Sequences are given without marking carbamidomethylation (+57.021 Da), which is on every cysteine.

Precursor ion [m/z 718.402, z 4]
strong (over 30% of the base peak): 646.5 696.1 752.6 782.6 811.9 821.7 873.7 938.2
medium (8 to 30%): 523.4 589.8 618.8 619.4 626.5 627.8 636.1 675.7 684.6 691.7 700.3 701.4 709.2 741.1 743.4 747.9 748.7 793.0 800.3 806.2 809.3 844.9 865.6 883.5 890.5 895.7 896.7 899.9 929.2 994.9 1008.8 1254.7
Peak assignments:
m/z 743.4: y7
m/z 589.8: y11 2+
m/z 646.5: y12 2+ +L
m/z 696.1: y13 2+ +V
m/z 752.6: y14 2+ +L
m/z 809.3: y15 2+ +L
m/z 873.7: y16 2+ +E
m/z 938.2: y17 2+ +E
m/z 994.9: y18 2+ +L
m/z 793.0: y21 3+ +CNN
m/z 811.9: y22 3+ +G
m/z 883.5: b8
m/z 1254.7: b11 +LEE
m/z 741.1: b13 2+ +LL
m/z 929.2: y17-H2O 2+
Suggested sequence: QPIVGCNNLEELLVLNAIHIPLHAGK[+8.0142], firm
Modified residues: a heavy SILAC label on K26; Formula: C122[13C]6H212N34[15N]2O36S; Calculated mass: 2869.5728 Da; Explained intensity: 61%; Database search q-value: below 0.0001; Source protein: DinB-like domain-containing protein (NWMN_2591, A0A0H3KAS7); Position in protein: 117-142; Species: Staphylococcus aureus; Order taken from the database: Q1-V4, C6-N8, N16-H19, I20-K26

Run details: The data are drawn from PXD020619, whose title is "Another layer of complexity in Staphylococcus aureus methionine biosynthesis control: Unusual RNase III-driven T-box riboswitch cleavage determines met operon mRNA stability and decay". Organism of origin: Staphylococcus aureus subsp. aureus str. Newman. The digestion used trypsin. Fragmentation was done with CID. Fragments were measured at unit resolution, so match them within 0.5 m/z.